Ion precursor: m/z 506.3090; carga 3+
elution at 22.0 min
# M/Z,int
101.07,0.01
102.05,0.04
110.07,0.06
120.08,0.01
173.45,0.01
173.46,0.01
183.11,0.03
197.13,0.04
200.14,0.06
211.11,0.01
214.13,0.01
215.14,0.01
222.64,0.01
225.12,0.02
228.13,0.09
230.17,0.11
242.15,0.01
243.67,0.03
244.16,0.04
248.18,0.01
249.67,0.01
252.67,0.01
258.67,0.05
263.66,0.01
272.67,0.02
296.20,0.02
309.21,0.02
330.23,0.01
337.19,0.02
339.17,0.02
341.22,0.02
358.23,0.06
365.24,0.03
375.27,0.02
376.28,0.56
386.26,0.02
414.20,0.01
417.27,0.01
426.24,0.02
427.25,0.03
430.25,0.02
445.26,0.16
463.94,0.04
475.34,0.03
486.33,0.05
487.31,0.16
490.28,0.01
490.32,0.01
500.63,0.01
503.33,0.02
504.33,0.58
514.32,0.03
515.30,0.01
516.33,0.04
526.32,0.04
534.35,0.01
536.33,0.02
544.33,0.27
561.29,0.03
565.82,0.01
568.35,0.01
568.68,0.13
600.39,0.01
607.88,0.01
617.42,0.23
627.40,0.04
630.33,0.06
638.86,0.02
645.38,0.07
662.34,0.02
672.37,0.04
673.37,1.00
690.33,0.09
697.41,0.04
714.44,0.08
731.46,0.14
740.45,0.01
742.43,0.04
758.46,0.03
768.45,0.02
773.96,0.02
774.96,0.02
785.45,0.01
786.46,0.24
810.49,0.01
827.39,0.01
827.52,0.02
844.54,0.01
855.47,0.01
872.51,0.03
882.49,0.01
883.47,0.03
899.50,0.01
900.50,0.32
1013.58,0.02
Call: [TMT6plex]-QSVEINLQK[TMT6plex]
Estimated probability: 0.99
Lower-ranked matches: none found
Modifications: a TMT 6/10/11-plex tag on the N-terminus and a TMT 6/10/11-plex tag on K9; Elemental formula: C61[13C]8H119N15[15N]2O20; Monoisotopic mass: 1515.9026 Da; Precursor error: +1.7 ppm; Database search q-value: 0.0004; Protein match: Calicin (CCIN, Q13939); Position in protein: 486-494; Protein's organism: Homo sapiens; Residues whose order the peaks leave open: none
Marked peaks: 376.28 (y1) | 504.33 (y2) | 252.67 (y2^2+) | 617.42 (y3) | 309.21 (y3^2+) | 731.46 (y4) | 844.54 (y5) | 358.23 (b1) | 445.26 (b2) | 544.33 (b3) | 673.37 (b4) | 786.46 (b5) | 900.50 (b6) | 1013.58 (b7) | 486.33 (y2-H2O) | 244.16 (y2-NH3^2+) | 600.39 (y3-NH3) | 714.44 (y4-NH3) | 827.52 (y5-NH3) | 427.25 (b2-H2O) | 526.32 (b3-H2O) | 768.45 (b5-H2O) | 882.49 (b6-H2O) | 883.47 (b6-NH3) | 330.23 (a1) | 417.27 (a2) | 516.33 (a3) | 645.38 (a4) | 758.46 (a5) | 872.51 (a6) | 500.63 (prec-NH3^3+) | 200.14 (internal-IN-CO) | 228.13 (internal-IN) | 242.15 (internal-LQ) | 341.22 (internal-INL) | 101.07 (imm. Q) | 102.05 (imm. E) | 230.17 (cleaved tag)

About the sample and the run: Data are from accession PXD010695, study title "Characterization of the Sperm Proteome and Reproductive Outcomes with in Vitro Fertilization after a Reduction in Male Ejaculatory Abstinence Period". Sample from Homo sapiens. The study asks why semen from a short ejaculatory abstinence gives better sperm quality and IVF outcomes. Normal men gave a semen sample after 3–7 days of abstinence and a second one after 1–3 hours, and sperm proteomes and protein lysine modifications were compared between the two abstinence periods. Experimental condition: material: sperm from semen; clinical group: normal. The protease used was trypsin. Instrument = Orbitrap Fusion; fragmentation = HCD.